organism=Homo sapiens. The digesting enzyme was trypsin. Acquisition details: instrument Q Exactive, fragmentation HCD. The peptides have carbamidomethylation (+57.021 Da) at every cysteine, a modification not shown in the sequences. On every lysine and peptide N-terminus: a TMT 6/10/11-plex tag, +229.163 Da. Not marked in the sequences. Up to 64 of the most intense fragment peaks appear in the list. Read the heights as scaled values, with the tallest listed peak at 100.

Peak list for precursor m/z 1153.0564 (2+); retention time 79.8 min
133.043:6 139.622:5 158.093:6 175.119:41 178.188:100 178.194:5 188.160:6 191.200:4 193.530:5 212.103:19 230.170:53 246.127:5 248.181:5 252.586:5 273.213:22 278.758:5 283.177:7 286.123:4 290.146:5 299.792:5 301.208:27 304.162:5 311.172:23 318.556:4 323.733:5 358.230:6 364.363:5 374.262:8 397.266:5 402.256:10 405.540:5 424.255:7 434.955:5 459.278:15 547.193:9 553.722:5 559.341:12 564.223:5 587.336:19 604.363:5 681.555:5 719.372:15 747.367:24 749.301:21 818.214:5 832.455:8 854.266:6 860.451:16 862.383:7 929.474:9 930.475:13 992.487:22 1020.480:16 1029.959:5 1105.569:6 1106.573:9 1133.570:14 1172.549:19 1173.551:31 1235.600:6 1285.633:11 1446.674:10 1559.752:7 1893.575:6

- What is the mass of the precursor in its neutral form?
  From (m/z − 1.00728) × 2 we get 2304.098 Da.

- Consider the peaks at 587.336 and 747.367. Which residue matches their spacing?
  A gap of 160.031 fits cysteine (C) with carbamidomethylation, residue mass 160.031.

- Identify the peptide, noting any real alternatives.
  {"ATGQCLCLPNVIGQNCDR": "very strong"}

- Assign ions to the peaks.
  imm(C(cam)) = 133.043; y1-NH3 = 158.093; y1 = 175.119; tag ion = 230.170; a1 = 273.213; y2 = 290.146; b1 = 301.208; PNV internal = 311.172; a2 = 374.262; b2 = 402.256; LPNV internal = 424.255; b3 = 459.278; y4-NH3 = 547.193; a4 = 559.341; y4 = 564.223; b4 = 587.336; a5 = 719.372; b5 = 747.367; y6 = 749.301; a6 = 832.455; b6 = 860.451; y7 = 862.383; a7 = 992.487; b7 = 1020.480; a8 = 1105.569; b8 = 1133.570; y10 = 1172.549; y11 = 1285.633